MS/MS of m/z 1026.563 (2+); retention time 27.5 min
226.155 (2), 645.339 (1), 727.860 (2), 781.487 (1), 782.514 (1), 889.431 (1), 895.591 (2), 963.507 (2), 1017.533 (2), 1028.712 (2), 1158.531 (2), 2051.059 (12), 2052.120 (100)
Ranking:
1. KGAKPVTVIGAAAGADDGAINR | 0.60
Observed mass: 2051.111 Da
Peaks accounted for:
parent 2052.12
y16-NH3++ 727.86
y13 1158.53
y6 645.34
b8 781.49

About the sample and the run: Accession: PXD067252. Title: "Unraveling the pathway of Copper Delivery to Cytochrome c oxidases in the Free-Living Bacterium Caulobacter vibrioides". The sample material stems from Caulobacter vibrioides NA1000. The protease here was trypsin. The measurements were made on timsTOF Pro.